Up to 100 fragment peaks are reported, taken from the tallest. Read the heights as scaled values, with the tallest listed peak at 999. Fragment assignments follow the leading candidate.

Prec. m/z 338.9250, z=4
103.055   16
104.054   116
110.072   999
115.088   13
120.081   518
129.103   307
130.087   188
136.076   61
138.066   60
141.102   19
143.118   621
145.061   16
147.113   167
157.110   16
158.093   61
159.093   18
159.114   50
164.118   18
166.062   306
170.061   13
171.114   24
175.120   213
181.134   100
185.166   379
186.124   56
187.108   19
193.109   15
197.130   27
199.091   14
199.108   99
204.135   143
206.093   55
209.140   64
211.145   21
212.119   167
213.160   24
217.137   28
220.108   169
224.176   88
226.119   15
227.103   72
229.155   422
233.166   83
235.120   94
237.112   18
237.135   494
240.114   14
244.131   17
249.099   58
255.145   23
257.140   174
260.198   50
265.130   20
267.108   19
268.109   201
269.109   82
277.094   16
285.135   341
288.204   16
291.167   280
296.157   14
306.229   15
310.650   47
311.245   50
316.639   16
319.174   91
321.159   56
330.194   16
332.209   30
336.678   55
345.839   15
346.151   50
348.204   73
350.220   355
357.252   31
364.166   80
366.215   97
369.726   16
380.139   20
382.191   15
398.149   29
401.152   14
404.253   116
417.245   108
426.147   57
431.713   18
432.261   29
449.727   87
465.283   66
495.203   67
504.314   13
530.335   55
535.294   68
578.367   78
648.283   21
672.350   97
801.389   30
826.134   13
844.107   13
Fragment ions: y1 +K at 147.113, y2 +G at 204.135, y3 +S at 291.167, y4 +I at 404.253, y5 +M at 535.294, y6 +H at 672.350, y6++ at 336.678, y7 +E at 801.389, y8++ +P at 449.727, y9+++ +H at 345.839, b2 +GL at 171.114, y1-H2O at 129.103, y1-NH3 at 130.087, y2-H2O at 186.124, y2-NH3 at 187.108, a2 at 143.118, internal EHM-H2O at 380.139, internal FHP at 382.191, internal EHM at 398.149, internal PEHM at 495.203, M immonium at 104.054, H immonium at 110.072, F immonium at 120.081
Top hit: GLFHPEHMISGK [0.99]
Monoisotopic mass: 1351.6707 Da; Mass error: +0.1 ppm; Intensity explained: 41%; Bond coverage: 10 of 11; From protein: Tubulin alpha-B chain (tba-2, P38669); Order not fixed by the main ion series: G1-L2

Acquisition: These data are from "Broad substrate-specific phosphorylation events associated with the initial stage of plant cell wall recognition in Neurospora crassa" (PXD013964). organism=Neurospora crassa. Conditions of this sample: strain: FGSC 2489; genotype: wild type; medium: Vogel's salts, pre-grown on 2% sucrose; treatment: cellobiose; dose: 0.5%; time: 2 minute. The sample was digested using trypsin. Spectra were acquired on Q Exactive.